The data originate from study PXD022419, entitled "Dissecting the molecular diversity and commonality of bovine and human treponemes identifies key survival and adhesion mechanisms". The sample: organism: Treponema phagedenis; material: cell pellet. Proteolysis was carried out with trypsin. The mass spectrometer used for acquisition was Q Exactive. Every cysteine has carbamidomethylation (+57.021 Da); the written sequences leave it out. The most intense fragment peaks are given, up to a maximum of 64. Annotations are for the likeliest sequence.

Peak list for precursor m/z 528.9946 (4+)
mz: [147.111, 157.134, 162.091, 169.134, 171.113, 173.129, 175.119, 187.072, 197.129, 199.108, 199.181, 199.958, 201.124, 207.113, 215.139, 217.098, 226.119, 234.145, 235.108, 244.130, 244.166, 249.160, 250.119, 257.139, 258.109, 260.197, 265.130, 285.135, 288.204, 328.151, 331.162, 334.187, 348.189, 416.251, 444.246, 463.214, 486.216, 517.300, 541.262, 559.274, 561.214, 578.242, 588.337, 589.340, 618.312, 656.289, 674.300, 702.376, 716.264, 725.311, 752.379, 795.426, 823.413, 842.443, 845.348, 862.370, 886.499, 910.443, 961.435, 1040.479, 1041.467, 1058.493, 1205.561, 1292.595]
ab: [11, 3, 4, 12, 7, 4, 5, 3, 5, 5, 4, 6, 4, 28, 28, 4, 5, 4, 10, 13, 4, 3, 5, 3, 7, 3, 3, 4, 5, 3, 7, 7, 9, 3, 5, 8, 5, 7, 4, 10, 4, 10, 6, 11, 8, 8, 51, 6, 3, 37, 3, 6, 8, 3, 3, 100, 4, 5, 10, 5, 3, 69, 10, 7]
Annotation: 147.111 (y_1) | 169.134 (int. PV-CO) | 173.129 (int. SI-CO) | 197.129 (int. PV) | 201.124 (int. SI) | 207.113 (int. FS-CO) | 217.098 (int. FS-H2O) | 226.119 (b_2-H2O) | 234.145 (y_2) | 235.108 (int. FS) | 244.130 (b_2) | 257.139 (int. HF-CO) | 285.135 (int. HF) | 331.162 (b_3) | 334.187 (int. PVH) | 348.189 (y_3) | 416.251 (a_4) | 444.246 (b_4) | 463.214 (y_4) | 541.262 (b_5-H2O) | 559.274 (b_5) | 561.214 (y_5-NH3) | 578.242 (y_5) | 656.289 (b_17+++) | 674.300 (b_6) | 725.311 (y_6) | 845.348 (y_7-NH3) | 862.370 (y_7) | 961.435 (y_8) | 1040.479 (y_9-H2O) | 1041.467 (y_9-NH3) | 1058.493 (y_9) | 1205.561 (y_10) | 1292.595 (y_11)
Putative peptide: KDSIDDFSFPVHFDDNSK
Probability: 99%
Modifications: none | Explained intensity: 73% | Bond coverage: 16 of 17 | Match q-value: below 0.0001 | Source protein: Uncharacterized protein (FUT82_10830, A0A0B7GVH1) | Protein positions: 8-25 | Observed mass: 2111.949 Da | Stretches of unproven order: K1-D2